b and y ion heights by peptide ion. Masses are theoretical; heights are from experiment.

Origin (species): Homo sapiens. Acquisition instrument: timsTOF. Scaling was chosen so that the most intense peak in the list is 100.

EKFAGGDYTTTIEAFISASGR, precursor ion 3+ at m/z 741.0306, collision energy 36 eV
390.210   77 y4
405.213   48 b3
434.695   87 b8 2+
476.250   34 b4
477.242   73 y5
485.219   70 b9 2+
590.326   75 y6
677.354   48 y13 2+
737.394   87 y7
742.849   91 b14 2+
808.431   100 y8
816.383   72 b15 2+
937.474   47 y9
969.431   48 b9
1070.479   23 b10
1171.527   30 b11
1413.653   72 b13

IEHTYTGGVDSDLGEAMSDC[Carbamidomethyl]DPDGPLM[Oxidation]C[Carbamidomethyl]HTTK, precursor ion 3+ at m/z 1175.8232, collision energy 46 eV
380.193   59 b3
481.241   56 b4
636.789   97 y11 2+
745.352   77 b6
774.318   31 y13 2+
787.852   85 b15 2+
823.371   100 b16 2+
859.394   39 b8
1060.491   26 y9
1175.518   25 y10

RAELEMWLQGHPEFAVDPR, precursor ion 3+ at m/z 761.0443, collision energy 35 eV
272.172   40 y2
599.315   13 b5
676.332   26 b11 2+
704.373   29 y6
730.355   29 b6
789.380   45 b13 2+
833.415   26 y7
898.433   29 b15 2+
916.435   31 b7
930.468   4 y8
1005.481   100 b17 2+
1029.519   4 b8
1214.599   20 b10
1252.607   29 y11

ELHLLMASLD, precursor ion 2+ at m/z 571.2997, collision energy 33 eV
380.193   82 b3
405.198   28 y4
493.277   78 b4
606.361   56 b5
737.401   100 b6
808.439   100 b7
895.471   56 b8

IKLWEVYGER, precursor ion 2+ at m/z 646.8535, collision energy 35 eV
355.270   100 b3
361.183   88 y3
524.246   41 y4
623.315   90 y5
752.357   76 y6
938.437   60 y7
1051.521   89 y8

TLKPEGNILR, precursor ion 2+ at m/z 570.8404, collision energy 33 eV
215.139   14 b2
343.234   10 b3
440.287   12 b4
569.329   7 b5
572.352   20 y5
701.394   14 y6
740.394   11 b7
798.447   100 y7
926.542   14 y8

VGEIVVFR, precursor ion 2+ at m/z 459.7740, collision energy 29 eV
286.140   23 b3
322.187   33 y2
399.224   17 b4
421.256   38 y3
520.324   43 y4
633.408   17 y5
744.429   21 b7
762.451   36 y6
819.472   100 y7